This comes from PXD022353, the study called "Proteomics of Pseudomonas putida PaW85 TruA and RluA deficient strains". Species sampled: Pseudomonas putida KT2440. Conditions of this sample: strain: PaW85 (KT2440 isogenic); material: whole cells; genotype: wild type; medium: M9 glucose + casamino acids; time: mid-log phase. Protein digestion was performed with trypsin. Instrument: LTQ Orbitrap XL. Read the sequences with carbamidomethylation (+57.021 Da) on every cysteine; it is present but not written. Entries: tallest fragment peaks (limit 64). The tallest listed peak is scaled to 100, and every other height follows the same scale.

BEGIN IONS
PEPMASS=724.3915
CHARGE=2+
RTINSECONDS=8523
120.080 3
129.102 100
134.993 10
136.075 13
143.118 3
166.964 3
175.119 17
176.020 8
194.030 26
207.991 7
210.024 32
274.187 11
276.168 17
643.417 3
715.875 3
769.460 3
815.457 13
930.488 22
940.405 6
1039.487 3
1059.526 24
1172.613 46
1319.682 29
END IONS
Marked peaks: 1172.613 y10, 1319.682 y11, 1059.526 y9, 930.488 y8, 175.119 y1, 276.168 b2, 815.457 y7, 120.080 Imm-F, 715.875 p-NH3 2+, 643.417 y5
Rank 1: KFLEDGDEIILR (almost certain)
Mods: none | Formula: C65H106N16O21 | Cleavages seen: 7 of 11 | Organism: Pseudomonas putida | Precursor neutral mass: 1446.768 Da | Order not shown by the fragments: G6-D7, E8-L11